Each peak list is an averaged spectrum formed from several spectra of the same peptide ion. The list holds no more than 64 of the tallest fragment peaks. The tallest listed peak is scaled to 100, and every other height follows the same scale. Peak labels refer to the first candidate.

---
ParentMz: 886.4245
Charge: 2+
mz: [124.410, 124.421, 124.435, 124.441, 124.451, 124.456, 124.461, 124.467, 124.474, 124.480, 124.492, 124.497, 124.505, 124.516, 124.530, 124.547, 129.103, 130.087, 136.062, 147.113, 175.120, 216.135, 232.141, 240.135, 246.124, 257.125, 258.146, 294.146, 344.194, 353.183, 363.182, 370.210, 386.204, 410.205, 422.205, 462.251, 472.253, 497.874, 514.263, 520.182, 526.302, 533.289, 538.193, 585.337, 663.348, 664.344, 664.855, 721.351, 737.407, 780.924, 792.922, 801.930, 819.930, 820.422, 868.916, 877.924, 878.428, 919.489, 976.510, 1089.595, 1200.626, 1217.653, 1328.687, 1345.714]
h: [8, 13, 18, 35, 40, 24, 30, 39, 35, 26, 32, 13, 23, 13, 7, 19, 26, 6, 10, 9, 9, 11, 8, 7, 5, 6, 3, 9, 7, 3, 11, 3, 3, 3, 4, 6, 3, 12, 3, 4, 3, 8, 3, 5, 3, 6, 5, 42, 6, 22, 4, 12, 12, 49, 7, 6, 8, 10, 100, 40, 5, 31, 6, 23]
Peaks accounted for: 175.12 (y1), 232.14 (y2), 363.18 (y3), 370.21 (internal QQI), 462.25 (y4), 533.29 (y5), 721.35 (y7), 737.41 (y14^2), 820.42 (y8), 919.49 (y9), 976.51 (y10), 1089.60 (y11), 1200.63 (y12-NH3), 1217.65 (y12), 1328.69 (y13-NH3), 1345.71 (y13)
Match: MS[Phospho]KQQIGVVGMAVMGR
Posterior probability: 99%
Formula: C70H127N22O23PS3 | Protein: 6-phosphogluconate dehydrogenase, decarboxylating (gnd, P00350) | Organism: Escherichia coli | Order not fixed by the main ion series: M1-S2, G10-M11

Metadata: The sample was sourced from Escherichia coli. Fragmentation was carried out by HCD.